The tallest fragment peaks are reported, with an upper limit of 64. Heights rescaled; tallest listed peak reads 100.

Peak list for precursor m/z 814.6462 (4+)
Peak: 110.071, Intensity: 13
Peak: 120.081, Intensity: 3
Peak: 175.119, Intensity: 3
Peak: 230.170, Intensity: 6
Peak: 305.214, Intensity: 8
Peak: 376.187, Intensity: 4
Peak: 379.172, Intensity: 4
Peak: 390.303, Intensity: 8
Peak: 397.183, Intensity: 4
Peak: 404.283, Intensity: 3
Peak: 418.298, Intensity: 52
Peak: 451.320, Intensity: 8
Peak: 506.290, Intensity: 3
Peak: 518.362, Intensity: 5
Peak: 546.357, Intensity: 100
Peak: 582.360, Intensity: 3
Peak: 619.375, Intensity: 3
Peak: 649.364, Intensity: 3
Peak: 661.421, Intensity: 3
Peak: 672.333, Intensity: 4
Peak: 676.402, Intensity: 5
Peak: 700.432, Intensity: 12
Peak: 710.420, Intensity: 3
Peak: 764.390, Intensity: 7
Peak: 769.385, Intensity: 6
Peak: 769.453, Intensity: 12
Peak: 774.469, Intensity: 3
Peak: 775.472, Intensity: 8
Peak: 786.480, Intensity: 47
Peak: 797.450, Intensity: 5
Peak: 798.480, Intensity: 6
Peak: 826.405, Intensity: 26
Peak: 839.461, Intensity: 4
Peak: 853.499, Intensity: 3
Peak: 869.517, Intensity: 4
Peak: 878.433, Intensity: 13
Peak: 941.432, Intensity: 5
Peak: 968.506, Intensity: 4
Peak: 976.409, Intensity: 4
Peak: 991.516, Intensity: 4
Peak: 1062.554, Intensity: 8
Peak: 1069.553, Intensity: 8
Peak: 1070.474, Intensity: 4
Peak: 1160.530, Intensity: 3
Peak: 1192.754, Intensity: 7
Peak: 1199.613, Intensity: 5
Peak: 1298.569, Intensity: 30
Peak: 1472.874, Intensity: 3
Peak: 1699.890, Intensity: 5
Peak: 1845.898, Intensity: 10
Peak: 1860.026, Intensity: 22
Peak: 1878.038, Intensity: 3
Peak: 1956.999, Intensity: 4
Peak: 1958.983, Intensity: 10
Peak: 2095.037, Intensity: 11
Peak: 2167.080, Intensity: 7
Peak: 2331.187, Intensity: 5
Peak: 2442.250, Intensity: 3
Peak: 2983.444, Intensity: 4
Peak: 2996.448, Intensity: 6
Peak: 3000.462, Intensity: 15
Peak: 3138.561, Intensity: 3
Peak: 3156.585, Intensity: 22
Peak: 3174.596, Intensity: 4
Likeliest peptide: (tmtpro)-FGS(ph)ADNIAHLK(tmtpro)DPMEDGPPEEAAR
Chance of being right: 90%
Molecular formula: C125[13C]14H218N33[15N]4O48PS | Theoretical neutral mass: 3254.5564 Da | Protein match: Transmembrane and coiled-coil domain family 2 (Tmcc2, D3ZE26) | Residues: 433-456 | Species: Rattus norvegicus | Measured neutral mass: 3254.556 Da | Stretches of unproven order: F1-N6, K11-D12, P13-M14, P19-A23
Explained peaks: y1+ = 175.119, y6+ = 672.333, y7+ = 769.385, y8+ = 826.405, y9+ = 941.432, y10+ = 1070.474, y12+ = 1298.569, y14+ = 1845.898, y15+ = 1958.983, y17+ = 2167.080, b6+ = 976.409, b8+ = 1160.530, y7-H2O++ = 376.187, b4-H3PO4+ = 649.364, b5-H3PO4+ = 764.390, b6-H3PO4+ = 878.433, b7-H3PO4+ = 991.516, b8-H3PO4+ = 1062.554, b9-H3PO4+ = 1199.613, b12-H3PO4+ = 1860.026, internal-LK(tmtpro)D = 661.421, internal-HLK(tmtpro)D = 798.480, H immonium = 110.071, F immonium = 120.081, cleaved tag = 305.214

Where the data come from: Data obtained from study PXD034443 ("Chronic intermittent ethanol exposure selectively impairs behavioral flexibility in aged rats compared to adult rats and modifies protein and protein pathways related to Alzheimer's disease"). Sample origin: Rattus norvegicus. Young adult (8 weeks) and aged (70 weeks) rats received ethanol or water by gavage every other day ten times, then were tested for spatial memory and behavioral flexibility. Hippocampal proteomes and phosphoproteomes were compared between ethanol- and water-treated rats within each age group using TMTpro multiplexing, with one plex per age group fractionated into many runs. enzyme=trypsin. The measurements were made on Q Exactive HF.